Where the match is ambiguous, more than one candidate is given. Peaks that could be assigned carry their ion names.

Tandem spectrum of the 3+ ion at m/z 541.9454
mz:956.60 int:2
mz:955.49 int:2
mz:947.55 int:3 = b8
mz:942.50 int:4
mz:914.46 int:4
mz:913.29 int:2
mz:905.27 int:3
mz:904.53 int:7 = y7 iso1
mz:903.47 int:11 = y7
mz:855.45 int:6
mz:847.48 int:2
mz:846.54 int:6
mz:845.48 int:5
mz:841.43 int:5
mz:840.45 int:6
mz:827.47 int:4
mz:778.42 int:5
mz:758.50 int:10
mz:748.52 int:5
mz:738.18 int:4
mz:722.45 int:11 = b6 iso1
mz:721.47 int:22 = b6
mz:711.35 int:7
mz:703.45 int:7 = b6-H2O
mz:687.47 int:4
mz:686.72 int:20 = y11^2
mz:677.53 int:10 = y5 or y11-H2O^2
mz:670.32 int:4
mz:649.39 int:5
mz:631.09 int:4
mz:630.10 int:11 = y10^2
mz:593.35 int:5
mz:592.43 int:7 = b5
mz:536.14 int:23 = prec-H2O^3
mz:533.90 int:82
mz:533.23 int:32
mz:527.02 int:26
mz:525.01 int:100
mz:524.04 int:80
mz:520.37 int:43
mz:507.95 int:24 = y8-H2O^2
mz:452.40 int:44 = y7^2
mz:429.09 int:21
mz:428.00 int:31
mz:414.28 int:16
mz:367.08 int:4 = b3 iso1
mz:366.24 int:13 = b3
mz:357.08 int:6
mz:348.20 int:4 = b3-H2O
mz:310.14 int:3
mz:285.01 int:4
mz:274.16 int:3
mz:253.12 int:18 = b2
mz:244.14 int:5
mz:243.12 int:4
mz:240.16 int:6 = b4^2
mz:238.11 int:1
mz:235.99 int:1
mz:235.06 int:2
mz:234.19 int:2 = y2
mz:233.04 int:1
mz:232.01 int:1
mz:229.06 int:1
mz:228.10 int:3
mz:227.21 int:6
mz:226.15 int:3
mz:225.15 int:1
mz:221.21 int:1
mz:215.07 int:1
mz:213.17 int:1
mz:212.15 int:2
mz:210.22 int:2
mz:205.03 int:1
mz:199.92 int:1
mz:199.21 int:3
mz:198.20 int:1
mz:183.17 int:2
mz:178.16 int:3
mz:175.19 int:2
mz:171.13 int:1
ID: DHLIIEPEE[+57.0215]EKSK
Confidence in the match: 0.25
Close rivals: DHLIIEPEEE[+57.0215]KSK, probability 0.25; DHLIIEPEEEK[+57.0215]SK, probability 0.20; none of these, probability 0.30
Neutral mass: 1622.814 Da

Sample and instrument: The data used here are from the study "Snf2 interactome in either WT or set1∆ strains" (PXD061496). The biological source of the sample is Saccharomyces cerevisiae. Sample details: material: Snf2-GFP affinity purification; extract: GFP nanobody pull-down, in-gel trypsin digest. Proteolysis: trypsin. Recorded on Orbitrap Fusion. Low-resolution MS/MS; allow 0.5 m/z on fragment masses.